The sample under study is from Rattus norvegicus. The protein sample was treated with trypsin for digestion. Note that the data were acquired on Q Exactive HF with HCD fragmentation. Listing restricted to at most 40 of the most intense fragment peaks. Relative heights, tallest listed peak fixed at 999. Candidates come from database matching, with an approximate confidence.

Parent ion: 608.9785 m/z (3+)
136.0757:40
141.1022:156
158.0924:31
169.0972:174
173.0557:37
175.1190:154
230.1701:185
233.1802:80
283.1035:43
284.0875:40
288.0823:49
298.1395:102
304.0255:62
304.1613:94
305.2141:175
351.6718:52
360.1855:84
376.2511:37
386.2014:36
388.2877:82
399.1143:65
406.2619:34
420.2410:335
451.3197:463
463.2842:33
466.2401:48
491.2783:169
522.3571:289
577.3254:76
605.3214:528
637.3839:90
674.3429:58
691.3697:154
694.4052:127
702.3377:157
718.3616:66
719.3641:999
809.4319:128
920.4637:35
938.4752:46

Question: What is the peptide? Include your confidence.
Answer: [TMTpro]-DANNPAEDGDAK[TMTpro] (confidence 99%)

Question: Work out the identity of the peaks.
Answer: {"719.3641": "b4+", "605.3214": "b3+", "451.3197": "y1+", "420.2410": "b1+", "522.3571": "y2+", "305.2141": "cleaved tag", "169.0972": "internal PA", "491.2783": "b2+", "702.3377": "b4-NH3+", "141.1022": "internal PA-CO", "691.3697": "a4+", "809.4319": "y5+", "694.4052": "y4+", "298.1395": "internal PAE", "637.3839": "y3+", "577.3254": "a3+", "288.0823": "internal DGD", "938.4752": "y6+", "173.0557": "internal DG", "920.4637": "y6-H2O+", "463.2842": "a2+"}

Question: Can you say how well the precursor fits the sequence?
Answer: Since the calculated m/z is 608.9788, the error works out to -0.5 ppm.